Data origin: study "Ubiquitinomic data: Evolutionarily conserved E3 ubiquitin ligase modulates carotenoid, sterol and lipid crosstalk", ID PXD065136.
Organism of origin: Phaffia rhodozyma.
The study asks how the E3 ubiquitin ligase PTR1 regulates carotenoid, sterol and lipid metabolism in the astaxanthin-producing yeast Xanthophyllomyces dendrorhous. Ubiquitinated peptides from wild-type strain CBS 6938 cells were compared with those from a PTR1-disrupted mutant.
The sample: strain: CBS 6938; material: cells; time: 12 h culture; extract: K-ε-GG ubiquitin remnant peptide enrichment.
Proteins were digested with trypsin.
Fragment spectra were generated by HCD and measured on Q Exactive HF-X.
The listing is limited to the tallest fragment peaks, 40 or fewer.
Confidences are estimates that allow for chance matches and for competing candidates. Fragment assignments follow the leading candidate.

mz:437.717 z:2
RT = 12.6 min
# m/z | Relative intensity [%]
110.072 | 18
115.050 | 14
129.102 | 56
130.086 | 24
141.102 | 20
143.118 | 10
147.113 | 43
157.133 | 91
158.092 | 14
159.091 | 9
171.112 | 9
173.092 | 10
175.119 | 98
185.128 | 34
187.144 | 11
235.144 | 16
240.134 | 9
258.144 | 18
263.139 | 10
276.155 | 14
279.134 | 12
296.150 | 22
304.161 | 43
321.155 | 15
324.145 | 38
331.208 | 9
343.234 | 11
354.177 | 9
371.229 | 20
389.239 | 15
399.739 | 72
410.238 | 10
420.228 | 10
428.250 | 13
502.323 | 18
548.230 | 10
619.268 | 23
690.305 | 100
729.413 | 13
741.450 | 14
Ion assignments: y1+ (175.119); y2+ (304.161); y4+ (548.230); y5+ (619.268); y6+ (690.305); b2+ (185.128); y1-NH3+ (158.092); a2+ (157.133)
Best hit: AIAAEDER (confident, 99%)
Mods: none; Chemical formula: C35H59N11O15; Monoisotopic mass: 873.4192 Da; Protein match: phosphoglycerate dehydrogenase (A0A0F7SJS4); Taxon: Phaffia rhodozyma; Neutral mass: 873.419 Da; Order not shown by the fragments: A1-I2, E5-D6